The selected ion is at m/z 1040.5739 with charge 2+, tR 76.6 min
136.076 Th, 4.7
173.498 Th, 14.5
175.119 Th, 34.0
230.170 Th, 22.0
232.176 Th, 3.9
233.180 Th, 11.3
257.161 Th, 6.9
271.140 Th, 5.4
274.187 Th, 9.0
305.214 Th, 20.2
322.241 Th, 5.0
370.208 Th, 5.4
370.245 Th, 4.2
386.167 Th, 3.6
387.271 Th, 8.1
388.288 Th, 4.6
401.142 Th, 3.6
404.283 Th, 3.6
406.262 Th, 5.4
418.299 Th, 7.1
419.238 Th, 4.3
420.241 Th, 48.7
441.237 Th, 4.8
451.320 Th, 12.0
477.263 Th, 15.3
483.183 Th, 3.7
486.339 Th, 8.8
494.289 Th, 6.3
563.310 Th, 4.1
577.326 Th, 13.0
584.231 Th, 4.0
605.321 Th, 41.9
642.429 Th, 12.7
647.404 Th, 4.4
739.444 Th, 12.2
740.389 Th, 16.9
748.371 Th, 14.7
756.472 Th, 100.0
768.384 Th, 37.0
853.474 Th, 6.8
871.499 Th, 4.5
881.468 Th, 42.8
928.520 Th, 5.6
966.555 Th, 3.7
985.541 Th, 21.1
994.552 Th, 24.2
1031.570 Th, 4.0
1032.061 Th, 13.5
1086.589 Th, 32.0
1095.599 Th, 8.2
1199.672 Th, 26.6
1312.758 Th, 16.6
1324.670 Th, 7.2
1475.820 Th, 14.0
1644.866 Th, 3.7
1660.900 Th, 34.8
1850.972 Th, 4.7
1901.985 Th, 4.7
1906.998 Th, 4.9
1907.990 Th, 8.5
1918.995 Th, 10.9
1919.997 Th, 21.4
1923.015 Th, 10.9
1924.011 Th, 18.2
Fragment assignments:
y1 +R	175.119
y2 +V	274.187
y3 +I	387.271
y4 +V	486.339
y6 +GV	642.429
y7 +N	756.472
y8 +D	871.499
y9 +G	928.520
y10 +G	985.541
y11 +T	1086.589
y12 +L	1199.672
y13 +L	1312.758
y14 +Y	1475.820
y16 +GQ	1660.900
b1 +(tmtpro)-D	420.241
b2 +G	477.263
b3 +Q	605.321
b4 +Y	768.384
b5 +L	881.468
b6 +L	994.552
b7 +T	1095.599
b10 +GGD	1324.670
y2-NH3	257.161
y3-NH3	370.245
y7-NH3	739.444
a3	577.326
a4	740.389
a5	853.474
a6	966.555
precursor-H2O^2	1031.570
precursor-NH3^2	1032.061
NGV internal	271.140
NGVV internal	370.208
DNGV internal	386.167
imm. Y	136.076
intact tag	305.214
Proposed sequence: (tmtpro)-DGQYLLTGGDNGVVIVR, probability 99%
Modifications: a TMTpro tag on the N-terminus
Calculated monoisotopic mass: 2079.1285 Da
Intensity explained: 75%
Backbone bonds with an ion: 15 of 16
Protein: Lipopolysaccharide-responsive and beige-like anchor protein (Lrba, A0A0G2JYR4)
Location: 2810-2826
Protein's organism: Rattus norvegicus
Order not shown by the fragments: G12-V13

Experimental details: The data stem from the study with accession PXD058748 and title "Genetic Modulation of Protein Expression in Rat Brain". This sample is of Rattus norvegicus origin. Sample details: material: whole brain. Digested with trypsin. Peptides were fragmented with HCD and the spectra were recorded on Orbitrap Fusion.